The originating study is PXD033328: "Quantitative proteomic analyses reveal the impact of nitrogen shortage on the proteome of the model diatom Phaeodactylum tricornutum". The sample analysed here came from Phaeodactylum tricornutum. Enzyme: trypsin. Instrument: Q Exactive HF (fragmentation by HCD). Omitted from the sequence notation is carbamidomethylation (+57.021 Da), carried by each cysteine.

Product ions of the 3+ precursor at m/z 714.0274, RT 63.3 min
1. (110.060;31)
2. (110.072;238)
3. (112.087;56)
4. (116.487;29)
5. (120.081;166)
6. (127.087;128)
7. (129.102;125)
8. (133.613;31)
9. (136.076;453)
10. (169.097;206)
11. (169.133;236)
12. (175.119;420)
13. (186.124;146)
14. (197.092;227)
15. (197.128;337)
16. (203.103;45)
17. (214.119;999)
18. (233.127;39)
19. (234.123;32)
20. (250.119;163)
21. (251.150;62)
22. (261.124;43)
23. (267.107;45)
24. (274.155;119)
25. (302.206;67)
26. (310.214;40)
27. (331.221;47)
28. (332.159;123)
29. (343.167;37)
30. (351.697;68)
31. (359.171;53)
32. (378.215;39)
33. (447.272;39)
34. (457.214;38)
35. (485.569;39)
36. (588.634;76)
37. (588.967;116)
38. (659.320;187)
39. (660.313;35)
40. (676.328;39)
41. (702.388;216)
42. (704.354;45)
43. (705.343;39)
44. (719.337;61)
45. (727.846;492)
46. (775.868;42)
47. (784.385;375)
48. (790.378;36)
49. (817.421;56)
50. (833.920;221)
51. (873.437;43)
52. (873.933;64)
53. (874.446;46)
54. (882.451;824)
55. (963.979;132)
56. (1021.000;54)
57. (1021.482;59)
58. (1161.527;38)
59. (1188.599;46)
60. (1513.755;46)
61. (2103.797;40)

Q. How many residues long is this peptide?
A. It has 17 residues.

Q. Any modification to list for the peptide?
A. No, none.

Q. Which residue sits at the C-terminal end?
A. R (arginine).

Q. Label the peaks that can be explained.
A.
| m/z | ion |
|---|---|
| 175.119 | y1 +R |
| 331.221 | y2 +R |
| 702.388 | y5 +EIE |
| 351.697 | y5++ |
| 817.421 | y6 +D |
| 1188.599 | y9 +EIE |
| 659.320 | y10++ +E |
| 727.846 | y11++ +H |
| 784.385 | y12++ +I |
| 833.920 | y13++ +V |
| 882.451 | y14++ +P |
| 588.634 | y14+++ |
| 963.979 | y15++ +Y |
| 1021.000 | y16++ +N |
| 214.119 | b2 +VN |
| 719.337 | y11-NH3++ |
| 873.437 | y14-H2O++ |
| 873.933 | y14-NH3++ |
| 197.092 | b2-NH3 |
| 359.171 | b3-H2O |
| 457.214 | b4-NH3 |
| 186.124 | a2 |
| 169.133 | int. PV-CO |
| 197.128 | int. PV |
| 233.127 | int. YP-CO |
| 251.150 | int. IH |
| 261.124 | int. YP |
| 267.107 | int. HE |
| 310.214 | int. PVI |
| 447.272 | int. PVIH |
| 110.072 | Imm-H |
| 112.087 | Imm-R-NH3 |
| 136.076 | Imm-Y |
| 588.967 | y14+++ isotope |

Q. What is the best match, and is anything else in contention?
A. VNYPVIHEEIEDEIERR
Estimated confidence: 0.99